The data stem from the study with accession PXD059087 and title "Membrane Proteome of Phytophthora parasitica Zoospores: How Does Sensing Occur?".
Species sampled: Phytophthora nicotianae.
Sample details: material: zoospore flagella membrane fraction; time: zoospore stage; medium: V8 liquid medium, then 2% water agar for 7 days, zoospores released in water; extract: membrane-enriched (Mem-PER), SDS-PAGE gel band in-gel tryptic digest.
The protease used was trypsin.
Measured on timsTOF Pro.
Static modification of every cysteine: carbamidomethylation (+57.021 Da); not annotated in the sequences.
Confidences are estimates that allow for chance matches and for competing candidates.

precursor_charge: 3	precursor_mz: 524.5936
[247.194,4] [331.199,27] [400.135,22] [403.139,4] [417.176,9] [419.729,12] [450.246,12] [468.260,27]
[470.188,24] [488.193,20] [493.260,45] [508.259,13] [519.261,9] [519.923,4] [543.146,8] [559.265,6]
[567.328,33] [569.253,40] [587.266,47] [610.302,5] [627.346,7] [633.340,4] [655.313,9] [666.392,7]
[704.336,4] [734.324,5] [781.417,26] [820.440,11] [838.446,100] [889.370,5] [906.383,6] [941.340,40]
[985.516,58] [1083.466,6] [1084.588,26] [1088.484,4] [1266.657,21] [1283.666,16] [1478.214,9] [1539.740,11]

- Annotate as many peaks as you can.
  y3	331.199
y4	468.260
y5	567.328
y6	666.392
y7	781.417
y8	838.446
y8++	419.729
y9	985.516
y9++	493.260
y10	1084.588
y12	1283.666
b4	488.193
b5	587.266
b6	734.324
b8	906.383
y4-H2O	450.246
y8-H2O	820.440
y12-NH3	1266.657
y12-H2O++	633.340
b3-NH3	400.135
b4-H2O	470.188
b5-H2O	569.253
b8-NH3	889.370
b13-H2O++	704.336
a5	559.265

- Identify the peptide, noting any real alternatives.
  {"QCQAVFGDVVHPSK": 0.99}